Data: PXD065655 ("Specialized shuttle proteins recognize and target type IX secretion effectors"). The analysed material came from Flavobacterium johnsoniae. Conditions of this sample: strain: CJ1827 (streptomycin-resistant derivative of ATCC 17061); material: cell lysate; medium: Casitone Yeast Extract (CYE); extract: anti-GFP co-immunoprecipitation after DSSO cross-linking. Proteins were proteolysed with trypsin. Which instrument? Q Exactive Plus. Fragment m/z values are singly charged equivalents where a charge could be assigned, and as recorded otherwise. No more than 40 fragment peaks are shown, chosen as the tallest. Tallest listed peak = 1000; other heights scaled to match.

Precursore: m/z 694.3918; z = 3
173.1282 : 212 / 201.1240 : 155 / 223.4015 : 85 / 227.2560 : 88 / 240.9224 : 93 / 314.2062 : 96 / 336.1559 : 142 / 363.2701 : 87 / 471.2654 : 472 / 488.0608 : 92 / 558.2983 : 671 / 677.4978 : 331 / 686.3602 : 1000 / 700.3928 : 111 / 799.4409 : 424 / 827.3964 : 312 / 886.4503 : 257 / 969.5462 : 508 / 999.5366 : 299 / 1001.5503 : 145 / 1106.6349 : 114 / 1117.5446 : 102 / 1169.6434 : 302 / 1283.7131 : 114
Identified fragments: 471.2654 y4, 558.2983 y5, 686.3602 y6, 700.3928 b6, 799.4409 y7, 886.4503 b8, 969.5462 y9, 999.5366 b9, 1169.6434 b11
Plausible peptides:
1. SKEELIGEIIGLLQSPAQR [0.50]
2. SKEELLGELIGLLQSPAQR [0.50]
The I/L forms fit the peaks equally well.